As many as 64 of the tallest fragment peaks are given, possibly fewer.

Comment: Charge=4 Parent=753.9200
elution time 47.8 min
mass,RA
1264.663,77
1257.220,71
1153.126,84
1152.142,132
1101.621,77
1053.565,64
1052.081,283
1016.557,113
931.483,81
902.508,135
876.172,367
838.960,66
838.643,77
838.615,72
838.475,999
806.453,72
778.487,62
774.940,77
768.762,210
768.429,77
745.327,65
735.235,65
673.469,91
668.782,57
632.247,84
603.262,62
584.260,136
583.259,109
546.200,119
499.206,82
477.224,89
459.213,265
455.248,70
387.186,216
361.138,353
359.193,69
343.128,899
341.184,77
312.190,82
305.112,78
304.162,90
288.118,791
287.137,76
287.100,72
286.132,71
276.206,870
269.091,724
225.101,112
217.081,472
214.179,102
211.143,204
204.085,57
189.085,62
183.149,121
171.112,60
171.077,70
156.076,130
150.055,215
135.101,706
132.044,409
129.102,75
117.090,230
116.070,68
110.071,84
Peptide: TDAVLPLTVAEVQKLLGPHVEGLKAEER
Match probability: 0.90
PTMs: none
Elemental formula: C134H226N36O42
Calculated mass: 3011.6655 Da
Mass error: -4.9 ppm
Stretches of unproven order: T1-D2, P6-L7, E11-V12, K14-G17, P18-V20, E21-E26, E27-R28
Peak identities: {"838.48": "y15^2", "288.12": "b3", "217.08": "b2", "876.17": "y24^3", "1052.08": "y19^2", "387.19": "b4", "902.51": "y16^2", "1152.14": "y21^2", "1016.56": "y18^2", "304.16": "y2", "110.07": "imm. H", "312.19": "internal PLT", "931.48": "y8", "768.43": "y21^3", "1264.66": "y11", "1101.62": "y20^2", "287.14": "y2-NH3", "1257.22": "y23^2", "359.19": "a4", "189.09": "a2"}

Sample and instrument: Taxonomy: Homo sapiens. For these spectra the fragmentation method was HCD.